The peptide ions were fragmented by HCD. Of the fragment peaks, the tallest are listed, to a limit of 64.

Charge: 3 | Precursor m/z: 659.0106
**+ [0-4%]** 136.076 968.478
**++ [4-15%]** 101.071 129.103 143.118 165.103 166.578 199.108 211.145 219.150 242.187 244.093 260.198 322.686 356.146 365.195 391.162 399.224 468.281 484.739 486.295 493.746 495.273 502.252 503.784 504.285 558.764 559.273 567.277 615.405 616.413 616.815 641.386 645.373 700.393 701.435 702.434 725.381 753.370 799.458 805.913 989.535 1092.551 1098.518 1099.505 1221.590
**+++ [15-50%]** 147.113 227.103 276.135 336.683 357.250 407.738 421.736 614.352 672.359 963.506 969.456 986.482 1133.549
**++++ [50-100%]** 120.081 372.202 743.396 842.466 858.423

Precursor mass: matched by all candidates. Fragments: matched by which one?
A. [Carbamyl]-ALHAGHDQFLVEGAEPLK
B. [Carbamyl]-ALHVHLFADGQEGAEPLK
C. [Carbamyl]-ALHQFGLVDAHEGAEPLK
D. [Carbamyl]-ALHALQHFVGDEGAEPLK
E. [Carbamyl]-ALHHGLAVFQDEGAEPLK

Candidate E. b and y ions that find a matching peak: 15 for A, 11 for B, 11 for C, 11 for D and 23 for E.

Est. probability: 99%
Annotated peaks:
| m/z | ion |
|---|---|
| 101.071 | imm(Q) |
| 120.081 | imm(F) |
| 129.103 | y1-H2O |
| 147.113 | y1 |
| 199.108 | internal EP-CO |
| 211.145 | internal PL |
| 227.103 | internal EP |
| 242.187 | y2-H2O |
| 244.093 | internal QD |
| 260.198 | y2 |
| 276.135 | internal FQ |
| 336.683 | b6²⁺ |
| 357.250 | y3 |
| 365.195 | b3 |
| 372.202 | b7²⁺ |
| 391.162 | internal FQD |
| 421.736 | b8²⁺ |
| 468.281 | y4-H2O |
| 484.739 | y9-H2O²⁺ |
| 486.295 | y4 |
| 493.746 | y9²⁺ |
| 495.273 | b9²⁺ |
| 502.252 | b4 |
| 558.764 | y10-NH3²⁺ |
| 559.273 | b5 |
| 567.277 | y10²⁺ |
| 614.352 | y6 |
| 616.815 | b11²⁺ |
| 672.359 | b6 |
| 725.381 | b7-H2O |
| 743.396 | b7 |
| 805.913 | y15²⁺ |
| 842.466 | b8 |
| 858.423 | y8 |
| 968.478 | y9-H2O |
| 969.456 | y9-NH3 |
| 986.482 | y9 |
| 989.535 | b9 |
| 1133.549 | y10 |